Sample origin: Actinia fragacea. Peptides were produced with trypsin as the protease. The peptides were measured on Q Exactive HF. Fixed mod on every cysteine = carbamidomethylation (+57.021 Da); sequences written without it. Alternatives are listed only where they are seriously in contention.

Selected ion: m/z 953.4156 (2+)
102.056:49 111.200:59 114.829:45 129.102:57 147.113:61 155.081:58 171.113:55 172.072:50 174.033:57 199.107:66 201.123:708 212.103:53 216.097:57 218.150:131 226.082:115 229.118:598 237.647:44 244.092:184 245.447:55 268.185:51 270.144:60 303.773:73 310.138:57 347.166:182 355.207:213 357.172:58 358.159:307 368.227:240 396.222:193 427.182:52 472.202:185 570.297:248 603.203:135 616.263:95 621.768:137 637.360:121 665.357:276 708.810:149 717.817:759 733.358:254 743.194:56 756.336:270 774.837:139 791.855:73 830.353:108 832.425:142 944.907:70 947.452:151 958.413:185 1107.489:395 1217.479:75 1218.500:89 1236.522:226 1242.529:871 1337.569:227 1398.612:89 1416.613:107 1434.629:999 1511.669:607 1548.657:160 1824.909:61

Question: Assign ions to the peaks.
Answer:
mz,ion
147.113,y1 +K
218.150,y2 +A
355.207,y3 +H
570.297,y5 +SQ
733.358,y6 +Y
832.425,y7 +V
947.452,y8 +D
1107.489,y9 +C
1236.522,y10 +E
1337.569,y11 +T
1434.629,y12 +P
717.817,y12(2+)
1548.657,y13 +N
774.837,y13(2+)
229.118,b2 +DI
358.159,b3 +E
472.202,b4 +N
129.102,y1-18
1218.500,y10-18
1416.613,y12-18
708.810,y12-18(2+)
830.353,y14-18(2+)
201.123,a2
944.907,prec-17(2+)
171.113,internal PT-28
199.107,internal PT
212.103,internal NP
216.097,internal SQ
226.082,internal EN-18
244.092,internal EN
357.172,internal IEN
603.203,internal PTECD
102.056,imm E

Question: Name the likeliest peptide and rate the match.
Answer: {"DIENPTECDVYSQHAK": 0.99}